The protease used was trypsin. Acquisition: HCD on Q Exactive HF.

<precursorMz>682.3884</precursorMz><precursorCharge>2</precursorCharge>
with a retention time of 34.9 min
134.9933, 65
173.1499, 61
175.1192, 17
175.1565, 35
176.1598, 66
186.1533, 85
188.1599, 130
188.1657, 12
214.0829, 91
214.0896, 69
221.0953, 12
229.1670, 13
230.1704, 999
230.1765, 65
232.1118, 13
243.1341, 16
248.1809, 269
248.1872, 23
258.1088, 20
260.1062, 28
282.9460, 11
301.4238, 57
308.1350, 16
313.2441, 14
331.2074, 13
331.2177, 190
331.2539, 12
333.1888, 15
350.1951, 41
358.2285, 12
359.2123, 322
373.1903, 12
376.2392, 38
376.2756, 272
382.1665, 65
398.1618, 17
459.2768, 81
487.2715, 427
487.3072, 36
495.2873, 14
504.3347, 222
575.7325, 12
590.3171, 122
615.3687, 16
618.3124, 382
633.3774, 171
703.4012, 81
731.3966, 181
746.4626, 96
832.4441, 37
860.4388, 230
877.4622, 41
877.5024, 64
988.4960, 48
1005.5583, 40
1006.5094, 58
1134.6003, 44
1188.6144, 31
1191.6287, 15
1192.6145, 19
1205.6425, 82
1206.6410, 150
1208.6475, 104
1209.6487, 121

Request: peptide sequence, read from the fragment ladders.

The 2+ precursor ion, m/z 682.3884, has neutral mass 1362.762 Da.

Reading from the C-terminal end, the y series starts at water plus a proton (19.018):
y1 376.2756: +357.2578 = K(+229.16)
y2 504.3347: +128.0591 = Q
y3 633.3774: +129.0427 = E
y4 746.4626: +113.0852 = L/I
y5 877.5024: +131.0398 = M
y6 1005.5583: +128.0559 = Q
Interval from the last y ion to the full peptide (MH+): 358.21 = E with the terminal +229.16

Series: b; read from: N-terminus; start: a proton (1.007):
b1 359.2123: +358.2050 = E with the terminal +229.16
b2 487.2715: +128.0592 = Q
b3 618.3124: +131.0409 = M
b4 731.3966: +113.0842 = L/I
b5 860.4388: +129.0422 = E
b6 988.4960: +128.0572 = Q
Final b -> MH+ less water: 357.26 = K(+229.16)

Record: peptide (+229.16)-EQMLEQK(+229.16), matched; mass 1362.758 Da, calculated. Note that the steps do not separate L from I.

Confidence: firm, 99%
Marked peaks: [(230.1704, "intact tag"), (487.2715, "b2"), (618.3124, "b3"), (359.2123, "b1"), (376.2756, "y1"), (860.4388, "b5"), (504.3347, "y2"), (331.2177, "a1"), (731.3966, "b4"), (633.3774, "y3"), (590.3171, "a3"), (746.4626, "y4"), (459.2768, "a2"), (703.4012, "a4"), (877.5024, "y5"), (988.4960, "b6"), (1005.5583, "y6"), (832.4441, "a5"), (487.3072, "y2-17"), (260.1062, "QM internal"), (258.1088, "EQ internal"), (243.1341, "LE internal"), (615.3687, "y3-18"), (232.1118, "QM-28 internal"), (373.1903, "QML internal")]